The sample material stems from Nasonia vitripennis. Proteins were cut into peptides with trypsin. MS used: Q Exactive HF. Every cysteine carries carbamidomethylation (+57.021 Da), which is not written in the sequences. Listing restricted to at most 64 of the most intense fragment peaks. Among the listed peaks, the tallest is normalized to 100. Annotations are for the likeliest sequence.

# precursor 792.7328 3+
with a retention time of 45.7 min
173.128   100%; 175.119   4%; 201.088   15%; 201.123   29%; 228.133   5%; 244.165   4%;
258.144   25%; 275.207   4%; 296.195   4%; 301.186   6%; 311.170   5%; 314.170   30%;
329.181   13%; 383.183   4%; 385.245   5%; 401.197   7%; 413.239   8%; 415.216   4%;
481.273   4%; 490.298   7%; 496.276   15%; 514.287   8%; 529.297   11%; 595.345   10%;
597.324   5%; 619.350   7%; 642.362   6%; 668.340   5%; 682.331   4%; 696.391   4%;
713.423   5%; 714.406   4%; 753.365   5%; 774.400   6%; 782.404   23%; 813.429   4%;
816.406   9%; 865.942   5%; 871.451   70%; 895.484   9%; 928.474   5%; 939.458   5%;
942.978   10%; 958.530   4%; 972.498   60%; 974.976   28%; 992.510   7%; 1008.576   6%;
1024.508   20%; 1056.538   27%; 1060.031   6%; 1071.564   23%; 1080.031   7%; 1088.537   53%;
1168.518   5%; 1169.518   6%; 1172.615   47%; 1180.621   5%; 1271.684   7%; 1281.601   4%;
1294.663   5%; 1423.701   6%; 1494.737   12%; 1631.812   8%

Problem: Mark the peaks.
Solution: y2 = 275.21, y4 = 490.30, y5 = 619.35, y6 = 782.40, y7 = 895.48, y8 = 1008.58, y10 = 1180.62, y11 = 1294.66, y12 = 1423.70, y13 = 1494.74, y14 = 1631.81, y14(2+) = 816.41, y15(2+) = 865.94, y16(2+) = 939.46, y17(2+) = 974.98, y18(2+) = 1024.51, y19(2+) = 1060.03, y20(2+) = 1088.54, b2 = 201.12, b3 = 258.14, b4 = 329.18, y8-NH3(2+) = 496.28, y17-CH4SO(2+) = 942.98, y18-CH4SO(2+) = 992.51, y20-CH4SO(2+) = 1056.54, y20-NH3(2+) = 1080.03, b4-H2O = 311.17, b6-H2O = 481.27, a2 = 173.13, a4 = 301.19, int. AE = 201.09, int. GAV = 228.13

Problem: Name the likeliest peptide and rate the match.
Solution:
1. SLGAVAM(ox)VHAENGDLIYENTKK (firm)

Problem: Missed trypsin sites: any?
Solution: 1, located after K21.

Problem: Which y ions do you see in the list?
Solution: y2, y4, y5, y6, y7, y8, y10, y11, y12, y13, y14, y15, y16, y17, y18, y19 and y20.

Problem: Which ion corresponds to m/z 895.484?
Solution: The peak at m/z 895.484 comes from y7, that is, the last 7 residues (IYENTKK), charge 1+.